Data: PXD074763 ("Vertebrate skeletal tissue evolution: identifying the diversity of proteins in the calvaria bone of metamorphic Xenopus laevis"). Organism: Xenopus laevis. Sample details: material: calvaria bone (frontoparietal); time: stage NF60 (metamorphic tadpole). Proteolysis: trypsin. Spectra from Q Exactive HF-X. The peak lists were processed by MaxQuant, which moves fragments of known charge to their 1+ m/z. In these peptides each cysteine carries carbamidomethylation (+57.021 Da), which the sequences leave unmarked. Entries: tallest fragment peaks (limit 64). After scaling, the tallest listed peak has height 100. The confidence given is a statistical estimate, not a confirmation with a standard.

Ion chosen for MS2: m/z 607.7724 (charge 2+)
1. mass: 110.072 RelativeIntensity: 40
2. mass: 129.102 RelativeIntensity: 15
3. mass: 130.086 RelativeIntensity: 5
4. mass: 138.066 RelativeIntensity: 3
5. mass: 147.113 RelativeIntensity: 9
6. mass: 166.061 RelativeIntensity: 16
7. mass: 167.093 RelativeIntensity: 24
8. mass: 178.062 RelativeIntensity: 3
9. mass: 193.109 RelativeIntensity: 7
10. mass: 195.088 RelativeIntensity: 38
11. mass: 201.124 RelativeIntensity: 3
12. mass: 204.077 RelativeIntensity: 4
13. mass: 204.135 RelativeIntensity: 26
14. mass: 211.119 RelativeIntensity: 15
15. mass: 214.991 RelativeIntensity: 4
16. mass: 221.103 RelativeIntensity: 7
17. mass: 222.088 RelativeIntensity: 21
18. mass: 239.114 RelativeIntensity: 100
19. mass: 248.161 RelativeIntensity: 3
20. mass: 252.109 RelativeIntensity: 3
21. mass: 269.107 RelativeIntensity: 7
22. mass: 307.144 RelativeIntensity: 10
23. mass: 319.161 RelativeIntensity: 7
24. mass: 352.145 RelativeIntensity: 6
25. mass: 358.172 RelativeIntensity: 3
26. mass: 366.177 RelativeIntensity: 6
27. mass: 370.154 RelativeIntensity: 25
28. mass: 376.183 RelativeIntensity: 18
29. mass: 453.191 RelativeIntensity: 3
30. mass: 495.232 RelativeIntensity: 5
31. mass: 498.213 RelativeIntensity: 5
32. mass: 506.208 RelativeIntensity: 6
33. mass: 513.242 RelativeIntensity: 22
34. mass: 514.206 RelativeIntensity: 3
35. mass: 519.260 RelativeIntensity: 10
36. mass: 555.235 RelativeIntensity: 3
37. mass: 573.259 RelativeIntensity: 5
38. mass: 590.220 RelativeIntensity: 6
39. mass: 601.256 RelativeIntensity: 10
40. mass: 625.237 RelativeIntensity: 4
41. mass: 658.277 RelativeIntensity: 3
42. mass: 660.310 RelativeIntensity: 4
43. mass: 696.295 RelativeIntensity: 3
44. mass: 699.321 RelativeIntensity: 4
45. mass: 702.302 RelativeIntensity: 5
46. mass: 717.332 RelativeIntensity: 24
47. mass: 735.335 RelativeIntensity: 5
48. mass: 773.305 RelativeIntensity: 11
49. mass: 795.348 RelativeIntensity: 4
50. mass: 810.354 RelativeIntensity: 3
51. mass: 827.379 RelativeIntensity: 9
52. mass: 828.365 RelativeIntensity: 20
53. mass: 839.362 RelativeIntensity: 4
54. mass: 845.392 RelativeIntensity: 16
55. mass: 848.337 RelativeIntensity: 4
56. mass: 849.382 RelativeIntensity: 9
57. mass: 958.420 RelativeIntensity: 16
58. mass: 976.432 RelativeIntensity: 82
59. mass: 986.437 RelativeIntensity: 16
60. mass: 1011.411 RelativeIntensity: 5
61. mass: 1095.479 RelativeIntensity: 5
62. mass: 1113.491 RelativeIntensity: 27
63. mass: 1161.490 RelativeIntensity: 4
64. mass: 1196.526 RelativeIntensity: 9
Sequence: THMQGFHGDGK (99%)
Elemental formula: C51H75N17O16S | Calculated mass: 1213.5298 Da | Precursor mass error: +0.3 ppm | Share of listed intensity explained: 76% | Measured neutral mass: 1213.530 Da | Stretches of unproven order: none
Identified fragments: 110.072 (imm(H)), 129.102 (y1-H2O+), 130.086 (y1-NH3+), 147.113 (y1+), 167.093 (HG-CO internal), 195.088 (HG internal), 204.135 (y2+), 211.119 (a2+), 221.103 (b2-H2O+), 239.114 (b2+), 269.107 (HM internal), 319.161 (y3+), 352.145 (b3-H2O+), 358.172 (y4-H2O+), 370.154 (b3+), 376.183 (y4+), 495.232 (y5-H2O+), 498.213 (b4+), 506.208 (b9++), 513.242 (y5+), 555.235 (b5+), 660.310 (y6+), 699.321 (y7-H2O+), 702.302 (b6+), 717.332 (y7+), 827.379 (y8-H2O+), 828.365 (y8-NH3+), 839.362 (b7+), 845.392 (y8+), 958.420 (y9-H2O+), 976.432 (y9+), 1011.411 (b9+), 1095.479 (y10-H2O+), 1113.491 (y10+)